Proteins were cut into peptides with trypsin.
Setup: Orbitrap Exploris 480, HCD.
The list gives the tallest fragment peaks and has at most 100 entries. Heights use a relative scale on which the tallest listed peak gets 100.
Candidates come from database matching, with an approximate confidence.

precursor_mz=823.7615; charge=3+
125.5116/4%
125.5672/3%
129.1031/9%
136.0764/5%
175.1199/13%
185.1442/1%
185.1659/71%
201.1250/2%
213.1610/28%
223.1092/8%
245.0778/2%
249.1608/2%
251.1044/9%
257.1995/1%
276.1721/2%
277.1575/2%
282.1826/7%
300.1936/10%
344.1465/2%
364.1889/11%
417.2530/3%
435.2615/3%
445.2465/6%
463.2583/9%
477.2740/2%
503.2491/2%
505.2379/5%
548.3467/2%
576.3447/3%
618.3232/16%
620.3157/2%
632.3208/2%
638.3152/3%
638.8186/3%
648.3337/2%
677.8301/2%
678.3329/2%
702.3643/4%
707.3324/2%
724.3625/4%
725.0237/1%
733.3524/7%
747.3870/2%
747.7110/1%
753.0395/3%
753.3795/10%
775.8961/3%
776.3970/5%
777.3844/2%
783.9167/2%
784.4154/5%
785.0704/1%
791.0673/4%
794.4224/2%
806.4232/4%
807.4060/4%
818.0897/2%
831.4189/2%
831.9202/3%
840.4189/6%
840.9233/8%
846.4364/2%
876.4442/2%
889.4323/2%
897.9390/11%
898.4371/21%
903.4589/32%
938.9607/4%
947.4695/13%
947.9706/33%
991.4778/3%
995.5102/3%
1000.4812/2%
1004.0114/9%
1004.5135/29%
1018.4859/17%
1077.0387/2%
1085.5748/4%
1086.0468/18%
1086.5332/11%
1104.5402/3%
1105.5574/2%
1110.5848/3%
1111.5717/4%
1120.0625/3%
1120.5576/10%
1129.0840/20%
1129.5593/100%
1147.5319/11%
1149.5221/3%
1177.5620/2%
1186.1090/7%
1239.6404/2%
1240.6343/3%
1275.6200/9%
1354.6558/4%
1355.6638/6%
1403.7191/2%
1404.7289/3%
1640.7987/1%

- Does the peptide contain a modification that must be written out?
  Yes. Mods: deamidation on N13.

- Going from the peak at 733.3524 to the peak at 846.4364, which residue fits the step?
  A difference of 113.0840 is observed; it matches leucine or isoleucine (L/I), residue mass 113.0841.

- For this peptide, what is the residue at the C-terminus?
  R (arginine).

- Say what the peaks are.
  imm(Y) 136.0764 | y(1) 175.1199 | a(2) 185.1659 | internal IS 201.1250 | b(2) 213.1610 | internal SY-28 223.1092 | internal DE 245.0778 | internal YL-28 249.1608 | internal SY 251.1044 | internal KK 257.1995 | internal FK 276.1721 | internal YL 277.1575 | b(3)-18 282.1826 | b(3) 300.1936 | internal VDE 344.1465 | internal ISY 364.1889 | a(4) 435.2615 | b(4)-18 445.2465 | b(4) 463.2583 | internal ISYL 477.2740 | y(4) 505.2379 | a(5) 548.3467 | b(5) 576.3447 | y(5) 618.3232 | y(11)^2 638.3152 | y(11)^2 isotope 638.8186 | y(12)^2 702.3643 | y(6) 733.3524 | y(19)^3 753.0395 | y(13)^2 775.8961 | b(13)^2 783.9167 | p-17^3 818.0897 | y(14)-18^2 831.4189 | y(14)-18^2 isotope 831.9202 | y(14)^2 840.4189 | y(14)^2 isotope 840.9233 | y(7) 846.4364 | y(15)^2 897.9390 | y(15)^2 isotope 898.4371 | y(8) 903.4589 | y(16)-17^2 938.9607 | y(16)^2 947.4695 | y(9)-18 1000.4812 | y(17)^2 1004.0114 | y(9) 1018.4859 | y(18)-17^2 1077.0387 | y(19)-18^2 1120.0625 | y(10) 1147.5319 | y(11) 1275.6200 | y(12) 1403.7191 | y(12) isotope 1404.7289

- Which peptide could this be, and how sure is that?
  VISYLVDEFKKEN(+0.98)GIDLSQDR
Estimated probability: 99%
Close rivals: n/a